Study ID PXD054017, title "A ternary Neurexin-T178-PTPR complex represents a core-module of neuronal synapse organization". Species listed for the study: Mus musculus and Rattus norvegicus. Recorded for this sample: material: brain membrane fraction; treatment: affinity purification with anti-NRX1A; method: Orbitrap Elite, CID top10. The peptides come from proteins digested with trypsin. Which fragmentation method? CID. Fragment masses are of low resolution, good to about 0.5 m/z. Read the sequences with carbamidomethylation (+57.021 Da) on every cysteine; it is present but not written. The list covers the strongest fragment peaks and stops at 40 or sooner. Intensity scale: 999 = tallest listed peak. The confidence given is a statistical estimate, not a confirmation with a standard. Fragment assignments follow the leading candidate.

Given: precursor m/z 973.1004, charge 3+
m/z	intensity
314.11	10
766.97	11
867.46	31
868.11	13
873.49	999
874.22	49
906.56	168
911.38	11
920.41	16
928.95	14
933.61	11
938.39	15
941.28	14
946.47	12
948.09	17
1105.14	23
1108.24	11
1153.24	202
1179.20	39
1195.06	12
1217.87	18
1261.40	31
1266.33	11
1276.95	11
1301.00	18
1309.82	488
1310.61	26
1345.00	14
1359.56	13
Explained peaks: y23+++ 873.49, y24+++ 906.56, y20++ 1153.24, y22++ 1261.40, y23++ 1309.82
Rank 1: SLVPSEPLSICSDELDHCSNVSNDSR (confidence 90%)
Modified residues: only the fixed ones; Molecular formula: C117H189N35O48S2; Calculated mass: 2916.2866 Da; Mass error: -2.5 ppm; Matched intensity: 82%; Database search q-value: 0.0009; Source protein: Sorbin and SH3 domain-containing protein 1 (Sorbs1, Q62417); Residues: 763-788; Measured neutral mass: 2916.279 Da